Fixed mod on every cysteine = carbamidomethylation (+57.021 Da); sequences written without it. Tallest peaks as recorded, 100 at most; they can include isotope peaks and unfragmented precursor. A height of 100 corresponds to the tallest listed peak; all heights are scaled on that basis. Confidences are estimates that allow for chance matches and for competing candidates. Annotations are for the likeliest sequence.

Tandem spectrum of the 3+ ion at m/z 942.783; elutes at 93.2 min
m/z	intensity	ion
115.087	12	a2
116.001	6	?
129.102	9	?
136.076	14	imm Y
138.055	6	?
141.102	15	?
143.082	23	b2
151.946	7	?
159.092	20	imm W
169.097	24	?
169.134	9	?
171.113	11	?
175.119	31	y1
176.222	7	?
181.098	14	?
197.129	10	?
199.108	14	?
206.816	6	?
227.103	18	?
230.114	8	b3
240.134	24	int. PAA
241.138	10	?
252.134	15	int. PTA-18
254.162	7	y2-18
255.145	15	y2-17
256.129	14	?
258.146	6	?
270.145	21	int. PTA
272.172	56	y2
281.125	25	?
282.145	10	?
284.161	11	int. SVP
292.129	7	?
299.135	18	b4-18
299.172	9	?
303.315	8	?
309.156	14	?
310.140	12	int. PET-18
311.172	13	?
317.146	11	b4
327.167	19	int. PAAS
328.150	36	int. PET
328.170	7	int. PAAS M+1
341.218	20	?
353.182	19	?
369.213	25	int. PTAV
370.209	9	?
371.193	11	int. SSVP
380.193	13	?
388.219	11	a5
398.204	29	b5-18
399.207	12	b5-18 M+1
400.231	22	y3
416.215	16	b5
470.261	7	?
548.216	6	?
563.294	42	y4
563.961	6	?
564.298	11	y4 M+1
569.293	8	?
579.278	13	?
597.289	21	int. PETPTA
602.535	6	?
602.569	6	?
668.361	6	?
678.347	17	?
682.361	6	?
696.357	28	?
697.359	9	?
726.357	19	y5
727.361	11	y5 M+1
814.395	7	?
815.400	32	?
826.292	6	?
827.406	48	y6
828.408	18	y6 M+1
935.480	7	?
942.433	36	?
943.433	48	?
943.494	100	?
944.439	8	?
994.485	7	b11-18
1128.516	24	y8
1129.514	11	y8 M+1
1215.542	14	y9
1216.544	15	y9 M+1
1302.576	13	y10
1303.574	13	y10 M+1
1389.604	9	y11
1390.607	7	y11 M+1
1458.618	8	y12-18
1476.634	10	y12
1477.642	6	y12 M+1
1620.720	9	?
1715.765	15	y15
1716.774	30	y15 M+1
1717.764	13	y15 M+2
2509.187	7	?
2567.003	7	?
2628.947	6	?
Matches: {"AASSVPETPTAVPAASSSSWDTYYQPR": "almost certain, 99%"}
Modifications: none; Chemical formula: C124H184N32O44; Monoisotopic mass: 2825.3144 Da; Share of listed intensity explained: 54%; Bonds covered: 16 of 26; Protein match: Phosphatidylserine lipase ABHD16A (Abhd16a, Q9Z1Q2); Residues: 25-51; Protein's organism: Mus musculus; Observed mass: 2825.327 Da; Order not shown by the fragments: P6-V12, P13-A15, W20-D21

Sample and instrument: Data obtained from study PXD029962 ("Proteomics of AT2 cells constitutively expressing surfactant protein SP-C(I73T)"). Sampled organism(s): Mus musculus. Cleaved with trypsin. The fragmentation method was HCD, and the measurements were made on Q Exactive HF.